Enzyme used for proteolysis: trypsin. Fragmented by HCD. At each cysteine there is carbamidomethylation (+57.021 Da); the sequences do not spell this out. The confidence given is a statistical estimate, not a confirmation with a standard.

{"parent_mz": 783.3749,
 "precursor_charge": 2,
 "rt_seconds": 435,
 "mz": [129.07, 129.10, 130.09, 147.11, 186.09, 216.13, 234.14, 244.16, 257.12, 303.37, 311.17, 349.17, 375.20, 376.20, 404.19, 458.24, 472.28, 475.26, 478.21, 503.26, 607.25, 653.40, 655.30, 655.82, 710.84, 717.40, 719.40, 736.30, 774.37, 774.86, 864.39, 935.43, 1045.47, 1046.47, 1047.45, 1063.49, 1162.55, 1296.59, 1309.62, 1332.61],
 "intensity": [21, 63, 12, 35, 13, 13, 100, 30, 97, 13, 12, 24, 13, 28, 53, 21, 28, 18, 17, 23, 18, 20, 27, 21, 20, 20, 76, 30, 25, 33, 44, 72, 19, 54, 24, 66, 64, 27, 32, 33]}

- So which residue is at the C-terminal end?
  Lysine [K].

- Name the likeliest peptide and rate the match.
  AGQFVQAKEEEDSK
Chance of being right: 99%
Alternative assignments: n/a

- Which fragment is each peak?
  y2	234.14
b3	257.12
y8	935.43
y9	1063.49
y10	1162.55
y1-H2O	129.10
y9-NH3	1046.47
b4	404.19
y7	864.39
y1	147.11
p-NH3^2	774.86
b12	1332.61
y11	1309.62
y6	736.30
a4	376.20
p-H2O^2	774.37
y3	349.17
b5	503.26
b2	129.07
y12-NH3^2	710.84
y9-H2O	1045.47
a5	475.26
y5	607.25
y4	478.21
y2-H2O	216.13
int QFV	375.20
int GQ	186.09
y1-NH3	130.09